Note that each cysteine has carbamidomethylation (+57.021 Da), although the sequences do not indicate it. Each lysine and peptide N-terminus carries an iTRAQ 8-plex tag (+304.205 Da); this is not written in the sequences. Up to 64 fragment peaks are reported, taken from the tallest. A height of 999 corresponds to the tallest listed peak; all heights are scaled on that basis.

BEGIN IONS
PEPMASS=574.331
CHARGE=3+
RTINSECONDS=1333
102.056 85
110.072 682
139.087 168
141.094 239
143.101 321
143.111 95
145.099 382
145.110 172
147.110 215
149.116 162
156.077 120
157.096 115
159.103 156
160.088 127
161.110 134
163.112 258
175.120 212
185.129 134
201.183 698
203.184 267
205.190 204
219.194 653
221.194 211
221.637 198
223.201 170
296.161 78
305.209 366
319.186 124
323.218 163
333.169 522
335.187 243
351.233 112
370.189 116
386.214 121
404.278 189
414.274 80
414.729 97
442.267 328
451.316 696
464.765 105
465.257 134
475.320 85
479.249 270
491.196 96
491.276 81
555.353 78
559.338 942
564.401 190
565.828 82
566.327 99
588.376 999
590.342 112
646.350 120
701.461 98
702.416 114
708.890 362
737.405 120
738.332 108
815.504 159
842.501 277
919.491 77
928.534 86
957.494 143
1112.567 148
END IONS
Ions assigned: y1+ +K = 451.316; y2+ +L = 564.401; y3+ +H = 701.461; y3++ = 351.233; y7++ = 566.327; b1+ +V = 404.278; b2+ +A = 475.320; b3+ +D = 590.342; b6+ +SNQ = 919.491; imm(H) = 110.072
Top candidate: VADSNQTHLK
How sure: 0.99
Modified residues: only the fixed ones
Chemical formula: C60[13C]14H125N21[15N]2O23
Calculated monoisotopic mass: 1719.9729 Da
Intensity explained: 16%
Cleavages seen: 7 of 9
Taxon: Penaeus vannamei
Precursor neutral mass: 1719.971 Da

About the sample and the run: Organism(s): Penaeus vannamei. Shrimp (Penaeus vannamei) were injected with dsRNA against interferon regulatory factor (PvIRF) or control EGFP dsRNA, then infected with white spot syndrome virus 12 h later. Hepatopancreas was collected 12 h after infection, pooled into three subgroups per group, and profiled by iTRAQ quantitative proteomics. Recorded for this sample: material: hepatopancreas; treatment: white spot syndrome virus infection; time: 12 h post infection. The sample was digested using trypsin. The experiment used Q Exactive HF as its mass spectrometer.